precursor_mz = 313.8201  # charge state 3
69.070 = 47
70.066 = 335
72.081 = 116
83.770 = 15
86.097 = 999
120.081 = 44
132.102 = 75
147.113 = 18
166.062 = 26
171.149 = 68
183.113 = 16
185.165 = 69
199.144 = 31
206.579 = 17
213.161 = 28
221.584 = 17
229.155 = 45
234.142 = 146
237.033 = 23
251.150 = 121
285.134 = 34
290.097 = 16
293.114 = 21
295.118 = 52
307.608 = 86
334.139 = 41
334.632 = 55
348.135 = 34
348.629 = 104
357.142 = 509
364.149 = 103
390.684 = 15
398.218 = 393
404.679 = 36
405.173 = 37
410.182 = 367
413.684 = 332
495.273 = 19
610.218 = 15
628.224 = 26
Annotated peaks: y1 132.102; y6 628.224; b2 213.161; y6-18 610.218; a2 185.165; imm. V 72.081; imm. L/I 86.097
Top candidate: IVVADSGQL and a calcium ion in place of two protons (+37.947 Da), position not fixed by the fragments (prob. 30%) / something else (prob. 70%)
Observed mass: 938.438 Da

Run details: The sample under study is from Psylliodes chrysocephalus. Conditions of this sample: material: whole body, adult females (pool of 4). Proteins were subjected to digestion with trypsin. Instrument used: Q Exactive. Fragmentation used: HCD.